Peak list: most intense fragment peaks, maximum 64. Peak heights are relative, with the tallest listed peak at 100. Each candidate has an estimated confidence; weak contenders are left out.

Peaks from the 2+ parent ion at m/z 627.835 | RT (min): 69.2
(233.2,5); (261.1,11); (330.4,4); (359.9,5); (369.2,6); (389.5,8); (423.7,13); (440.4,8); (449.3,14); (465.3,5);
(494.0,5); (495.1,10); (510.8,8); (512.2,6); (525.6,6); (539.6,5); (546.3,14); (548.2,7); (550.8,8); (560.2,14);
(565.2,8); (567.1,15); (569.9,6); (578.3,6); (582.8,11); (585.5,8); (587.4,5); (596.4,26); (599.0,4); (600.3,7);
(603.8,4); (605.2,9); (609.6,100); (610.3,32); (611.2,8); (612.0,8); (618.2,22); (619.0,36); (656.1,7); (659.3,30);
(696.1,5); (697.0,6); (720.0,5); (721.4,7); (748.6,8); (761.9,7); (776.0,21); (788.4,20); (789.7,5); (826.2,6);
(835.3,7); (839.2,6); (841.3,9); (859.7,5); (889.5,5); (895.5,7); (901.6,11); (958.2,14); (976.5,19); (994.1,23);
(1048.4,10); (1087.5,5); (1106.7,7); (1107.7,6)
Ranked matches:
#1 FIVDALELFTS [near certain]
PTMs: none
Chemical formula: C60H91N11O18
Monoisotopic mass: 1253.6544 Da
Bond coverage: 7 of 10
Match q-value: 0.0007
Order not fixed by the main ion series: F1-I2, D4-A5, T10-S11
What each peak is: {"619.0": "precursor-H2O++", "659.3": "b6", "596.4": "y5", "788.4": "b7", "976.5": "y9-H2O", "449.3": "y4-H2O", "546.3": "b5", "901.6": "b8", "261.1": "b2", "1048.4": "b9", "895.5": "y8", "578.3": "y5-H2O", "233.2": "a2"}

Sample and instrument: Sample from Verticillium longisporum. Experimental condition: strain: Vl43; material: culture supernatant (exoproteome); medium: simulated xylem medium; time: 4 days in test medium after 4 days pre-culture. For digestion, trypsin was used. The fragmentation method was CID, and the measurements were made on LTQ Orbitrap Velos. Low-resolution MS/MS; allow 0.5 m/z on fragment masses.